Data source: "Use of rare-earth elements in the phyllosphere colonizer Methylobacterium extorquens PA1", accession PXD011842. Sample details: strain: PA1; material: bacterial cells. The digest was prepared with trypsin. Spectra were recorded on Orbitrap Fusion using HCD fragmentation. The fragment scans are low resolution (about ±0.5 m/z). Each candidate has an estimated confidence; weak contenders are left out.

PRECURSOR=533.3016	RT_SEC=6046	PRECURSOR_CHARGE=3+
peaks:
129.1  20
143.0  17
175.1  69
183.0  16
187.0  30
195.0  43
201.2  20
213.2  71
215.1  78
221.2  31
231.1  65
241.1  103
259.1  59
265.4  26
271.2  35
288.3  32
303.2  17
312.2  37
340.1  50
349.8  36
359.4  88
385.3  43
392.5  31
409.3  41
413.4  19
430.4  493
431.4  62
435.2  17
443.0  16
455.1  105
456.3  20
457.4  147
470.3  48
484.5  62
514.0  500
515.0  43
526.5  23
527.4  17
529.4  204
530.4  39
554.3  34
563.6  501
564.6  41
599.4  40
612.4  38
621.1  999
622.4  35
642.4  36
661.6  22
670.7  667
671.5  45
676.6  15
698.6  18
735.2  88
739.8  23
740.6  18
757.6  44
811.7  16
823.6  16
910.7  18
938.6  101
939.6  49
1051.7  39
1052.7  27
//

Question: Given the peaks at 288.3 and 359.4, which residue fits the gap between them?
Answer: A difference of 71.1 is observed; it matches alanine (A), residue mass 71.0.

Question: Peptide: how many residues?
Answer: 14 residues.

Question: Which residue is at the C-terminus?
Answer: The residue is arginine (R).

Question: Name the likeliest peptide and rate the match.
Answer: EEVDVLRDLVAALR
Probability: 99%

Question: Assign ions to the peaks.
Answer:
175.1,y1
288.3,y2
359.4,y3
430.4,y4
529.4,y5
265.4,y5 2+
642.4,y6
757.6,y7
457.4,y8 2+
514.0,y9 2+
563.6,y10 2+
621.1,y11 2+
670.7,y12 2+
735.2,y13 2+
259.1,b2
271.2,y2-NH3
241.1,b2-H2O
455.1,b4-H2O
938.6,b8-H2O
1051.7,b9-H2O
231.1,a2
431.4,y4 isotope
456.3,b4-H2O isotope
530.4,y5 isotope
1052.7,b9-H2O isotope